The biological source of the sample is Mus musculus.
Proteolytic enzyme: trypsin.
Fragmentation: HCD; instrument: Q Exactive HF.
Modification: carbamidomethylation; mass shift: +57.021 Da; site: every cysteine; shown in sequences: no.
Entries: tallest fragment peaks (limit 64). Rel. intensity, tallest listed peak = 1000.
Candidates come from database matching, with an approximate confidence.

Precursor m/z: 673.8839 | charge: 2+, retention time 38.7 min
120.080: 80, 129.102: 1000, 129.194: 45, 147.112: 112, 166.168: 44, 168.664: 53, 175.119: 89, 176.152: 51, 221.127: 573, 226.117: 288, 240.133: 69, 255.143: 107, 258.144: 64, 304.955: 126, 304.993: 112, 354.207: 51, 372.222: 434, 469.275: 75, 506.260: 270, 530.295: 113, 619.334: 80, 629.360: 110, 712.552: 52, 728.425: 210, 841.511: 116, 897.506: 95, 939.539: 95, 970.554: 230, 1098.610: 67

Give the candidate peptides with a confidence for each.
#1 TFKEIVVGTPQK 99%

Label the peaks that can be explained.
{"120.080": "immonium F", "129.102": "y1-H2O", "147.112": "y1", "221.127": "a2", "226.117": "internal PQ", "258.144": "y2-NH3", "372.222": "y3", "506.260": "b4", "530.295": "y5", "619.334": "b5", "629.360": "y6", "728.425": "y7", "841.511": "y8", "970.554": "y9"}